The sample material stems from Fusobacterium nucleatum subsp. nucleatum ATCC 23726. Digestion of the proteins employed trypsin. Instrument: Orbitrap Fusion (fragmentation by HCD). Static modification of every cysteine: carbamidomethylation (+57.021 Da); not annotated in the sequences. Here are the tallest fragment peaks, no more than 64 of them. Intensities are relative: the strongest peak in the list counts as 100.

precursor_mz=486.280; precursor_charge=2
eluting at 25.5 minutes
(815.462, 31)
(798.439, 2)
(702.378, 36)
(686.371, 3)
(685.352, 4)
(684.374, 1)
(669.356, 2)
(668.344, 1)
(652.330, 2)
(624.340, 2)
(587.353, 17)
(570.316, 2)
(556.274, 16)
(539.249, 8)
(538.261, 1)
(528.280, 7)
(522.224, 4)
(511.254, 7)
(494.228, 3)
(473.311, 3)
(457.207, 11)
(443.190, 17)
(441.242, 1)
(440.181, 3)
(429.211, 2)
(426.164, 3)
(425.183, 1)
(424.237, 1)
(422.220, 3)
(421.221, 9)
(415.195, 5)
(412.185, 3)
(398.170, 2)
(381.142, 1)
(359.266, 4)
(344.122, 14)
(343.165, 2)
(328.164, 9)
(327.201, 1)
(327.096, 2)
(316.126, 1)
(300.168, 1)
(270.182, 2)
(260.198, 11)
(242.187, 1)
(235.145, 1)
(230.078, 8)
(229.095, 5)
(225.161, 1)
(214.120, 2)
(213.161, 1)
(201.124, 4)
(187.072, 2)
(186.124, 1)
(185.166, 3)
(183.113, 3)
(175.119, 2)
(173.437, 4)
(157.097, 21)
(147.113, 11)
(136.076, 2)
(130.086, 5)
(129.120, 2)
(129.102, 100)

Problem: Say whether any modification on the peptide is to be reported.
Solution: No modification to report.

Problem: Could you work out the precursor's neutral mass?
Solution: A neutral mass of 970.545 Da follows from (m/z − 1.00728) × 2.

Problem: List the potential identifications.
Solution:
  GVLDNNVIK (99%)

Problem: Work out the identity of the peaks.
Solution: a2 at 129.102 | y1-NH3 at 130.086 | y1 at 147.113 | b2 at 157.097 | internal VL-CO at 185.166 | internal NV-CO at 186.124 | internal VL at 213.161 | internal NV at 214.120 | internal NN at 229.095 | internal DN at 230.078 | a3 at 242.187 | y2 at 260.198 | b3 at 270.182 | internal NVI at 327.201 | internal NNV at 328.164 | internal DNN at 344.122 | y3 at 359.266 | internal DNNV at 443.190 | internal LDNN at 457.207 | y4 at 473.311 | y5 at 587.353 | y6-H2O at 684.374 | y6-NH3 at 685.352 | y6 at 702.378 | y7-NH3 at 798.439 | y7 at 815.462